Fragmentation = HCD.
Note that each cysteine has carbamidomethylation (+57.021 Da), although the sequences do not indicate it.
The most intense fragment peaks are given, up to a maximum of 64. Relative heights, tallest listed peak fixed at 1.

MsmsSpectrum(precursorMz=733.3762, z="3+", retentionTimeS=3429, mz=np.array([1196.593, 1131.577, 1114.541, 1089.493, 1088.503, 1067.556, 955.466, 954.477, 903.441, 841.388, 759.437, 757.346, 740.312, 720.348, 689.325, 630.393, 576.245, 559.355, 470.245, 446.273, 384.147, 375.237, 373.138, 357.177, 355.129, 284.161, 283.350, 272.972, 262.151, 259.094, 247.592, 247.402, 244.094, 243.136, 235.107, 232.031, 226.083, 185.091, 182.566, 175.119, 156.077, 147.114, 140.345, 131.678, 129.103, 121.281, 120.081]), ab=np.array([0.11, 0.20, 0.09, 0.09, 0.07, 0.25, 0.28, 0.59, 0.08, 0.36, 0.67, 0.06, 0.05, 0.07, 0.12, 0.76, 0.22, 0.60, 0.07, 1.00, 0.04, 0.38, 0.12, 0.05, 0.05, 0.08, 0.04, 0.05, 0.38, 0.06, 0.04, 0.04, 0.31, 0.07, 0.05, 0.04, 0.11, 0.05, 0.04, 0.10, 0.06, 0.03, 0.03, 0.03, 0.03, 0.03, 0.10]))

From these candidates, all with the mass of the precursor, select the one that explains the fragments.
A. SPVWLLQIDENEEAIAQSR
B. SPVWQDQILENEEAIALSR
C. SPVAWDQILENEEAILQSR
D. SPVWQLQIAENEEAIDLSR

Best fit: B
The matched b and y ions number 6 for A, 15 for B, 4 for C and 6 for D.

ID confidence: almost certain, 99%
Ion assignments:
mz,ion
446.273,y4
630.393,y6
759.437,y7
559.355,y5
954.477,b8
262.151,y2
375.237,y3
841.388,b7
244.094,int. QD
1067.556,b9
1131.577,y10
373.138,int. ENE
1196.593,b10
175.119,y1
1114.541,y10-NH3
284.161,b3
243.136,int. LE
470.245,b4
259.094,int. EE
357.177,int. DQI
185.091,b2
355.129,int. ENE-H2O